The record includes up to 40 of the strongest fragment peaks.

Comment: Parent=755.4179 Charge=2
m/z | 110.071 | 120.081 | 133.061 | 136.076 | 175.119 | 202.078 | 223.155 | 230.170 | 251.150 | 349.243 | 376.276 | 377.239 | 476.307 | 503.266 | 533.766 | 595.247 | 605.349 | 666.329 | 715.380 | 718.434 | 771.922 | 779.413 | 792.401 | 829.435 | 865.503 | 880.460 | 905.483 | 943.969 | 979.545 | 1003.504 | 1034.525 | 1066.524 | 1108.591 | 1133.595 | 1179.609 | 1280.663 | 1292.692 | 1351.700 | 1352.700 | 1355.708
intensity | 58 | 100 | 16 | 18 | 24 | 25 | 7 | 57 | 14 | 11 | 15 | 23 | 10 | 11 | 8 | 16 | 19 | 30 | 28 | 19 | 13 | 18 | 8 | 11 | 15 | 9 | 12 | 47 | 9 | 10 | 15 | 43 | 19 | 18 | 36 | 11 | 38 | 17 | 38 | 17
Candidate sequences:
1) [TMT6plex]-FVELFNEVQR - 0.99
Chemical formula: C67[13C]4H109N16[15N]O19; Calculated monoisotopic mass: 1508.8190 Da; Mass error: +1.5 ppm; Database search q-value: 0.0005; Measured neutral mass: 1508.821 Da; Order not shown by the fragments: V8-Q9
Ions assigned:
m/z 120.081: Imm-F
m/z 175.119: y1
m/z 230.170: intact tag
m/z 349.243: a1
m/z 377.239: b1
m/z 476.307: b2
m/z 605.349: b3
m/z 718.434: b4
m/z 792.401: y6
m/z 865.503: b5
m/z 905.483: y7
m/z 979.545: b6
m/z 1034.525: y8
m/z 1108.591: b7
m/z 1133.595: y9

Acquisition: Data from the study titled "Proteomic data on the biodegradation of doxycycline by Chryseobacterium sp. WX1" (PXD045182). Organism: Chryseobacterium sp. P567. Enzyme used for proteolysis: trypsin. Tandem mass spectra were obtained on Orbitrap Exploris 480 by means of HCD fragmentation.